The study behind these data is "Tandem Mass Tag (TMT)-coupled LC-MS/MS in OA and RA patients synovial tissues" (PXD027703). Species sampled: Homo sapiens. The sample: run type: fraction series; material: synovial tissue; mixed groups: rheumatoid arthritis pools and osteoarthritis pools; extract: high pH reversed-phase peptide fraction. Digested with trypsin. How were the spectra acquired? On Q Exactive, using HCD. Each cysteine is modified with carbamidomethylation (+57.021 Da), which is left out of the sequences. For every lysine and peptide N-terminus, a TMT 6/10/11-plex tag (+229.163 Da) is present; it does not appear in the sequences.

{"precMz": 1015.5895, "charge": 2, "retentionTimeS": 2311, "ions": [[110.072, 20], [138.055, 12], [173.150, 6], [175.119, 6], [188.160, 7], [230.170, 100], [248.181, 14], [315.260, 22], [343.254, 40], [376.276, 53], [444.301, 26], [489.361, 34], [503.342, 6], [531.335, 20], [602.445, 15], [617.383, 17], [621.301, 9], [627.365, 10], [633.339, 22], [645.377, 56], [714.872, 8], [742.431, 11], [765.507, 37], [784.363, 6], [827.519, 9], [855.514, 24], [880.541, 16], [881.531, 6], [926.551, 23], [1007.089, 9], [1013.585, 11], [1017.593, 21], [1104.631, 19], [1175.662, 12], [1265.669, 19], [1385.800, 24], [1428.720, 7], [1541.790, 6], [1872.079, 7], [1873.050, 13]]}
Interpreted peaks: cleaved tag = 230.17 | b4 = 645.38 | y1 = 376.28 | b1 = 343.25 | y4 = 765.51 | y2 = 489.36 | b2 = 444.30 | b6 = 855.51 | y10 = 1385.80 | b7 = 926.55 | a1 = 315.26 | b10²⁺ = 633.34 | y6 = 1017.59 | b3 = 531.34 | immonium H = 110.07 | y7 = 1104.63 | b10 = 1265.67 | a4 = 617.38 | y5 = 880.54 | y3 = 602.45 | y8 = 1175.66 | b8 = 1013.59 | b5 = 742.43 | b4-H2O = 627.37 | a6 = 827.52 | int(PLASHD) = 621.30 | b11²⁺ = 714.87 | a3 = 503.34
Call: LTSNPLASHDYILK
Reliability: 0.99
Runners-up: none found
Molecular formula: C87[13C]8H154N20[15N]2O26
Calculated mass: 2029.1614 Da
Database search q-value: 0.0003
Source protein: Endoplasmic reticulum-Golgi intermediate compartment protein 1 (ERGIC1, Q969X5)
Protein's organism: Homo sapiens